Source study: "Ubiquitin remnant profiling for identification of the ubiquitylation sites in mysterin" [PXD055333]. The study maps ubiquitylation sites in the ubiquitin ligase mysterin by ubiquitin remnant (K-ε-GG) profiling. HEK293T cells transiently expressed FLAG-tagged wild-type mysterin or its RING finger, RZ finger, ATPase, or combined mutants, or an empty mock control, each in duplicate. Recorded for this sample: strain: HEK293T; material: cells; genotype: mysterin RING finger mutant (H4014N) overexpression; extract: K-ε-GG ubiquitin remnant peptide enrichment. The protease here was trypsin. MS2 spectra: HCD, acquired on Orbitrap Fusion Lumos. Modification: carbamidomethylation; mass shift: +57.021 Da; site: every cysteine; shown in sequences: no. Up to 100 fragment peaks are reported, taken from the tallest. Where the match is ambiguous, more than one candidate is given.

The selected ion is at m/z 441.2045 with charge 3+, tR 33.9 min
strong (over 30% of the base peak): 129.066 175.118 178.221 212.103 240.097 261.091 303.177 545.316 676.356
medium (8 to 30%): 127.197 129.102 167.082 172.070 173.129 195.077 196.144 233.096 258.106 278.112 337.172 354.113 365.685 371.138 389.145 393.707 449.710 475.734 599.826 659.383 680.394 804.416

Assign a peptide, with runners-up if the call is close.
- EQMEQMK(+114.04)QR (99%)

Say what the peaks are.
175.12 (y1); 233.10 (int ME-CO); 240.10 (b2-H2O); 258.11 (b2); 261.09 (int ME); 303.18 (y2); 371.14 (b3-H2O); 389.15 (b3); 545.32 (y3); 676.36 (y4); 804.42 (y5)

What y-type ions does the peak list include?
y1, y2, y3, y4 and y5.

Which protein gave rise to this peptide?
Protein FAM50A (FAM50A, Q14320), residues 26 to 34.

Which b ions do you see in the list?
b2 and b3.